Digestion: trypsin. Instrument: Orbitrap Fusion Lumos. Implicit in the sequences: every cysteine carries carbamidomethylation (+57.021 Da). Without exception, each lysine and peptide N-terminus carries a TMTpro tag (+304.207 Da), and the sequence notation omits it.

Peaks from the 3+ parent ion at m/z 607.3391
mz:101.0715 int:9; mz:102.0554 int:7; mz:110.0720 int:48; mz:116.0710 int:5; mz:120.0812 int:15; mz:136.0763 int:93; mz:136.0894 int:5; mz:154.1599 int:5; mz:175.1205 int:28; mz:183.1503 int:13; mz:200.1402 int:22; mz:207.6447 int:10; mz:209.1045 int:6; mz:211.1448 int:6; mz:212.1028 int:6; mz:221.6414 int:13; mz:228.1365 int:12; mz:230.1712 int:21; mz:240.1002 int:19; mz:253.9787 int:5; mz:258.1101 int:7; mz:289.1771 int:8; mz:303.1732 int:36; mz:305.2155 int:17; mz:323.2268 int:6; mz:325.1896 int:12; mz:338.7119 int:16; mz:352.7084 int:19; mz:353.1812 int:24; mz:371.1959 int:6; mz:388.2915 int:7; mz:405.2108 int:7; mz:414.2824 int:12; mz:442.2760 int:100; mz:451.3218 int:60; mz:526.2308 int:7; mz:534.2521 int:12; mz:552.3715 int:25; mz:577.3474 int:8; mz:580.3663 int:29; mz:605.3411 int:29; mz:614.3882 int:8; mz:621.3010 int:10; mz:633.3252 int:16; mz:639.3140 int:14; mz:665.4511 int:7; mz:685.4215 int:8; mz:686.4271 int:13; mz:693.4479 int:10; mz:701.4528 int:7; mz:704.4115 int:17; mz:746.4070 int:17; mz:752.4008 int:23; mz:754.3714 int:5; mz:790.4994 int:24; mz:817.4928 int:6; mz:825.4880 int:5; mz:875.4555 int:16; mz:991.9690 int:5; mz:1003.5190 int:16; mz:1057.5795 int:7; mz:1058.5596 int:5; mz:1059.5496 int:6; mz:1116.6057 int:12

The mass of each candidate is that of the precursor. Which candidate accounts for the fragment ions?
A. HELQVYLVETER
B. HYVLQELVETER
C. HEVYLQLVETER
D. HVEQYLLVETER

B, which is HYVLQELVETER. In terms of matched b and y ions, the counts are 7 for A, 15 for B, 7 for C and 7 for D.

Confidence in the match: near certain
Assignments: 101.0715 (Imm-Q), 102.0554 (Imm-E), 110.0720 (Imm-H), 136.0763 (Imm-Y), 175.1205 (y1), 221.6414 (b1²⁺), 240.1002 (QE-H2O internal), 258.1101 (QE internal), 303.1732 (b2²⁺), 305.2155 (cleaved tag), 352.7084 (b3²⁺), 353.1812 (LQE-H2O internal), 371.1959 (LQE internal), 405.2108 (y3), 414.2824 (a1), 442.2760 (b1), 534.2521 (y4), 577.3474 (a2), 605.3411 (b2), 633.3252 (y5), 704.4115 (b3), 746.4070 (y6), 817.4928 (b4), 875.4555 (y7), 1003.5190 (y8), 1057.5795 (b6-NH3), 1116.6057 (y9)